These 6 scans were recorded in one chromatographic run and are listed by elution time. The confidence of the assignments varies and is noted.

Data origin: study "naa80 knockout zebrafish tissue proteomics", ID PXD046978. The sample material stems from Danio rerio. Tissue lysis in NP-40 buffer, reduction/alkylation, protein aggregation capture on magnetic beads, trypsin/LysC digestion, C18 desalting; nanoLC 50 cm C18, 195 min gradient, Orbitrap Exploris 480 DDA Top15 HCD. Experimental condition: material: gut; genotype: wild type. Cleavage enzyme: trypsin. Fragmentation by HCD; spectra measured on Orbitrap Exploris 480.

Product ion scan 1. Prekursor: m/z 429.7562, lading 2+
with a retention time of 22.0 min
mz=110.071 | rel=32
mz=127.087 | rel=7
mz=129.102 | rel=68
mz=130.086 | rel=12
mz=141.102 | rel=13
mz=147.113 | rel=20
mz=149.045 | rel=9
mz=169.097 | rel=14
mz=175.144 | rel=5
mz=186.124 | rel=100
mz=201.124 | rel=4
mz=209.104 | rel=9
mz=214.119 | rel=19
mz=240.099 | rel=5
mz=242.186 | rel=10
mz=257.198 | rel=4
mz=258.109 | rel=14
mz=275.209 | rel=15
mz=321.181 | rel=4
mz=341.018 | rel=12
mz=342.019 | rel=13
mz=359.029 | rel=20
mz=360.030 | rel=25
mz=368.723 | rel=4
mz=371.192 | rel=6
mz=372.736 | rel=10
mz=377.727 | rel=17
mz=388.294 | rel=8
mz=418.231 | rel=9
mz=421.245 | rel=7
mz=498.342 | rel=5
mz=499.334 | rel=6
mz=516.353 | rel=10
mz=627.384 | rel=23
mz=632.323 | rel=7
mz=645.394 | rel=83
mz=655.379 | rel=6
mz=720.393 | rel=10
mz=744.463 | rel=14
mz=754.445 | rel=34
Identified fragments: 147.113 y1 | 275.209 y2 | 388.294 y3 | 516.353 y4 | 645.394 y5 | 744.463 y6 | 372.736 y6 2+ | 214.119 b2 | 129.102 y1-H2O | 130.086 y1-NH3 | 257.198 y2-H2O | 498.342 y4-H2O | 627.384 y5-H2O | 186.124 a2 | 421.245 parent-NH3 2+ | 240.099 int. EQ-H2O | 242.186 int. IK | 258.109 int. EQ | 371.192 int. EQI
Proposed peptide: NVEQIKK (0.99)
Theoretical neutral mass: 857.4971 Da; Protein's organism: Danio rerio

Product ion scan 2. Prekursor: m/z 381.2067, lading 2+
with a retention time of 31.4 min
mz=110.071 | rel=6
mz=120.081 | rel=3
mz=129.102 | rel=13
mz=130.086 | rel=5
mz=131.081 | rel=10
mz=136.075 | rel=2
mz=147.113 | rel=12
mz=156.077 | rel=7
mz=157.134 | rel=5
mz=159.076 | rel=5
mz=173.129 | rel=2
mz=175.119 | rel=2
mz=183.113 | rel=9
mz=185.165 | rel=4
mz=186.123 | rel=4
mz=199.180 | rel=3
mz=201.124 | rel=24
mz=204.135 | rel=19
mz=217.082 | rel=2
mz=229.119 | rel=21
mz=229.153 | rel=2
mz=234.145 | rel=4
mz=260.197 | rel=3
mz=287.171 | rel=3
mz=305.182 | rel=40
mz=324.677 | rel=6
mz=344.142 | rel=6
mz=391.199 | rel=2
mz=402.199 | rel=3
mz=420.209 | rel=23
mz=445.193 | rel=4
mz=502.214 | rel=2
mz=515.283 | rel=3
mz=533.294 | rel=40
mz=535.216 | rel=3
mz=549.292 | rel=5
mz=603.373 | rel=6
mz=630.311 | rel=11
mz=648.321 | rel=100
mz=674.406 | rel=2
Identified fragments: 147.113 y1 | 204.135 y2 | 305.182 y3 | 420.209 y4 | 533.294 y5 | 648.321 y6 | 229.119 b2 | 129.102 y1-H2O | 130.086 y1-NH3 | 186.123 y2-H2O | 287.171 y3-H2O | 402.199 y4-H2O | 515.283 y5-H2O | 630.311 y6-H2O | 201.124 a2 | 131.081 int. TG-CO | 159.076 int. TG | 217.082 int. DT | 445.193 int. DLDT
Proposed peptide: IDLDTGK (0.95)
Theoretical neutral mass: 760.3967 Da; Protein's organism: Danio rerio

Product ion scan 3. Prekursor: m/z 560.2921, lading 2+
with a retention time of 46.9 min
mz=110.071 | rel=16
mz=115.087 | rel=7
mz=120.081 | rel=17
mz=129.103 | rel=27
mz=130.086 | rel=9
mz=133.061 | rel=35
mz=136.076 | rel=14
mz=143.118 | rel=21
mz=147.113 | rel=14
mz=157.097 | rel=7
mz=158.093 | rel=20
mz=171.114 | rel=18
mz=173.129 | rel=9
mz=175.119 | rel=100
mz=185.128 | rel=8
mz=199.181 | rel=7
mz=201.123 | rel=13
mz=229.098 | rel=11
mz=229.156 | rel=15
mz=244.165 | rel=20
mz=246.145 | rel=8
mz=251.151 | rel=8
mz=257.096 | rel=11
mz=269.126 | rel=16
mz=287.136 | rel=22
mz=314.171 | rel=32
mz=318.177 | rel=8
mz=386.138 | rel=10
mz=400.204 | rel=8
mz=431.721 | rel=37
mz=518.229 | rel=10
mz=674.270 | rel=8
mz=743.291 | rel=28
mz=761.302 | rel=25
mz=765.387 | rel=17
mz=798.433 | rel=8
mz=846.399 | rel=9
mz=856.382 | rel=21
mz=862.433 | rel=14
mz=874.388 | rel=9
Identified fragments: 147.113 y1 | 765.387 y7 | 862.433 y8 | 431.721 y8 2+ | 171.114 b2 | 874.388 b9 | 129.103 y1-H2O | 130.086 y1-NH3 | 229.156 y2-NH3 | 798.433 y8-CH4SO | 856.382 b9-H2O | 143.118 a2 | 846.399 a9
Proposed peptide: GLSPGDSIM[Oxidation]VK (0.75)

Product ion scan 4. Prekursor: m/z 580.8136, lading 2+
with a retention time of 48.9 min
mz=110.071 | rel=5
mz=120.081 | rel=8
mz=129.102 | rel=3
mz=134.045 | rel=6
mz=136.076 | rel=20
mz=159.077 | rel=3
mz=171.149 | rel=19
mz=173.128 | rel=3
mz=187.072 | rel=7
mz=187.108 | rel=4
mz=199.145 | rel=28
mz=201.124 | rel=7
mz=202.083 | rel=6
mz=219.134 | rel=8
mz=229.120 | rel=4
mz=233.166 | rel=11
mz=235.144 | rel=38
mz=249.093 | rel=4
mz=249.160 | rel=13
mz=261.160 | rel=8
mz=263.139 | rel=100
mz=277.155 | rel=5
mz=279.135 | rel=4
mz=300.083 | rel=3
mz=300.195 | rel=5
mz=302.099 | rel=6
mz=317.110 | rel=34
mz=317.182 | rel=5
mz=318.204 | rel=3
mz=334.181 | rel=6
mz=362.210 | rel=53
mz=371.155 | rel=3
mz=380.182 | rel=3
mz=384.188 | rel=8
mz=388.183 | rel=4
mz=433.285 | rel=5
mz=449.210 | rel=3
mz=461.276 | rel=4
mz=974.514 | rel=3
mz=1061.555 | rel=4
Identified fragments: 974.514 y9 | 1061.555 y10 | 187.108 b2 | 129.102 y1-H2O
Proposed peptide: VSGSQIVDIDK (0.35)

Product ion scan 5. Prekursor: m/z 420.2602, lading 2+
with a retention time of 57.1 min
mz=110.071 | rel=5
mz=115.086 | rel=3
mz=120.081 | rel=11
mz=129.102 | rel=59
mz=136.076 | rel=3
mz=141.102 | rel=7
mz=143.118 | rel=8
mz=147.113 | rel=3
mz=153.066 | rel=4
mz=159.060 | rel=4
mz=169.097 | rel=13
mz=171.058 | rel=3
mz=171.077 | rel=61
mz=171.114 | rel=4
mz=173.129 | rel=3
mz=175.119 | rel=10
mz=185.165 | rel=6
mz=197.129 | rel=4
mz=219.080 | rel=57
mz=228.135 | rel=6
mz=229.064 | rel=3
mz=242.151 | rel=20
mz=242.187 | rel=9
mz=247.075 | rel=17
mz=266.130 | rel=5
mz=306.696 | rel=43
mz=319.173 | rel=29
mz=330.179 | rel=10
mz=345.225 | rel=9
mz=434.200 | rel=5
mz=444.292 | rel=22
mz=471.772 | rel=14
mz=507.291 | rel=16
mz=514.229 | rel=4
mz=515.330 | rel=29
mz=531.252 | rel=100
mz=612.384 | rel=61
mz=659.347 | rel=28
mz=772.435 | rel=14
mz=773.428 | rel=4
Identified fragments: 175.119 y1 | 345.225 y3 | 444.292 y4 | 515.330 y5 | 612.384 y6 | 306.696 y6 2+ | 228.135 b3
Proposed peptide: GGLPAVGLR (0.85)
Theoretical neutral mass: 838.5025 Da; Protein's organism: Danio rerio
Probable co-eluting peptide: DMAGLLKPDSGR [z=3] - 247.075 b2 | 319.173 y3 | 434.200 y4 | 531.252 y5 | 659.347 y6 | 772.435 y7

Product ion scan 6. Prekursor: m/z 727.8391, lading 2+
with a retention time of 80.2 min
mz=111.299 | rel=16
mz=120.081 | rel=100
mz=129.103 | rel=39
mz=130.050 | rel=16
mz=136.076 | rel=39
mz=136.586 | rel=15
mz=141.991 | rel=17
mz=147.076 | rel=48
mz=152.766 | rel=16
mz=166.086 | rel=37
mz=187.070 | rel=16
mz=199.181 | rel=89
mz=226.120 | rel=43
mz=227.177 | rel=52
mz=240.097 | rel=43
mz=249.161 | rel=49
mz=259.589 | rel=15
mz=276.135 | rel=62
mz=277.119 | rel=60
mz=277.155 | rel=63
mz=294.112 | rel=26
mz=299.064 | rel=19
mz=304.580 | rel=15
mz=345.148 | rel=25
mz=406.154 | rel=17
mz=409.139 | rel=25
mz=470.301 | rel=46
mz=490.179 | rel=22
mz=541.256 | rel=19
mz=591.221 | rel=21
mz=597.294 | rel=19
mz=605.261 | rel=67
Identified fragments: none made
Proposed peptide: unassigned